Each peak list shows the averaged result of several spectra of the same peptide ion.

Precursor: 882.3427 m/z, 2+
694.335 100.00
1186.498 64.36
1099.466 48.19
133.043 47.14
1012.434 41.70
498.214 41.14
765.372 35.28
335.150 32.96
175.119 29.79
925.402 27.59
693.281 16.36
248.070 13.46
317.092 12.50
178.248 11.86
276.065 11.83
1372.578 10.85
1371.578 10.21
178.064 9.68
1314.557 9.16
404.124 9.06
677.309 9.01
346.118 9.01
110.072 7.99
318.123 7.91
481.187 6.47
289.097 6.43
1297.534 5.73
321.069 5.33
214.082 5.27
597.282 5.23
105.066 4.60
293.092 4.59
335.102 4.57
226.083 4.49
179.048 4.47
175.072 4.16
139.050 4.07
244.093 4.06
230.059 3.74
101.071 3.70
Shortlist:
1) SSC[Carbamidomethyl]DQSSSC[Carbamidomethyl]APVYC[Carbamidomethyl]R 0.99
Cleavages seen: 13 of 14; Source protein: Keratin-associated protein 9-4 (KRTAP9-4, Q9BYQ2); Position in protein: 88-102; Order not fixed by the main ion series: none
Fragment assignments:
694.335 100.00 (y5)
1186.498 64.36 (y10)
1099.466 48.19 (y9)
133.043 47.14 (C(cam) immonium)
1012.434 41.70 (y8)
498.214 41.14 (y3)
765.372 35.28 (y6)
335.150 32.96 (y2)
175.119 29.79 (y1)
925.402 27.59 (y7)
693.281 16.36 (?)
248.070 13.46 (int SC[Carbamidomethyl])
317.092 12.50 (b3-H2O)
178.248 11.86 (?)
276.065 11.83 (int C[Carbamidomethyl]D)
1372.578 10.85 (?)
1371.578 10.21 (?)
178.064 9.68 (?)
1314.557 9.16 (y11)
404.124 9.06 (int C[Carbamidomethyl]DQ)
677.309 9.01 (y5-NH3)
346.118 9.01 (?)
110.072 7.99 (?)
318.123 7.91 (y2-NH3)
481.187 6.47 (y3-NH3)
289.097 6.43 (?)
1297.534 5.73 (y11-NH3)
321.069 5.33 (?)
214.082 5.27 (?)
597.282 5.23 (y4)
105.066 4.60 (?)
293.092 4.59 (?)
335.102 4.57 (b3)
226.083 4.49 (?)
179.048 4.47 (?)
175.072 4.16 (b2)
139.050 4.07 (?)
244.093 4.06 (int DQ)
230.059 3.74 (int SC[Carbamidomethyl]-H2O)
101.071 3.70 (Q immonium)

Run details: Sample: Homo sapiens. MS2 fragmentation method: HCD.